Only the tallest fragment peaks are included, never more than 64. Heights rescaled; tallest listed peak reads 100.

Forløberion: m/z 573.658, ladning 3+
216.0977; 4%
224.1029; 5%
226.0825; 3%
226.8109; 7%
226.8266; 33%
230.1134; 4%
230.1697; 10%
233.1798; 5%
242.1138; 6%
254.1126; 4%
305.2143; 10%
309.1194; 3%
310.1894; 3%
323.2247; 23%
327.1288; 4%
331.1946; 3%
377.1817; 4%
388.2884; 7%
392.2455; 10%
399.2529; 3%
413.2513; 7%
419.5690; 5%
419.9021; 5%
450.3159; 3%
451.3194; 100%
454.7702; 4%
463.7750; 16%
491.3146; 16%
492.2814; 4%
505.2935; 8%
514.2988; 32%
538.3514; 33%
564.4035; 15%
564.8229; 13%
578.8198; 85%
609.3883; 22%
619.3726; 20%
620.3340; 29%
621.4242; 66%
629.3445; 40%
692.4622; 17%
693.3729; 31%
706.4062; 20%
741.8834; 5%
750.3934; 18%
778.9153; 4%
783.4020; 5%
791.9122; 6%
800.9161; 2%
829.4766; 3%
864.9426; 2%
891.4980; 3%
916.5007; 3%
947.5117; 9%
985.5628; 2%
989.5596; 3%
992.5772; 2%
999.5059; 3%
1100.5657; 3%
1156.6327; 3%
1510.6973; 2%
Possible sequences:
- [+304.2071]-SVQSPSGYASK[+304.2071] (secure, 99%)
Modifications: a TMTpro tag on the N-terminus and a TMTpro tag on K11; Molecular formula: C63[13C]14H125N15[15N]4O24; Explained intensity: 31%; Cleavages seen: 10 of 10; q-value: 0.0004; Protein match: Putative lipoprotein (Bd0296, Q6MR05); Residues: 207-217; Taxon: Bdellovibrio bacteriovorus; Stretches of unproven order: none
Labelled peaks: 451.3194 -> y1; 538.3514 -> y2; 609.3883 -> y3; 706.4062 -> b4; 619.3726 -> b3; 491.3146 -> b2; 392.2455 -> b1; 305.2143 -> cleaved tag; 947.5117 -> b7; 242.1138 -> int(PSG); 224.1029 -> int(PSG-H2O); 829.4766 -> y5; 916.5007 -> y6

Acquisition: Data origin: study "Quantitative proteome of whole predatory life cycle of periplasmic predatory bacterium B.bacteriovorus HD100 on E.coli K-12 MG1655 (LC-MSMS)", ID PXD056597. Sample: Bdellovibrio bacteriovorus HD100. Recorded for this sample: strain: HD100 and K-12 MG1655; material: cell pellet; genotype: wild type; medium: Ca/HEPES buffer. For digestion, trypsin was used. The mass spectrometer was Orbitrap Fusion Lumos.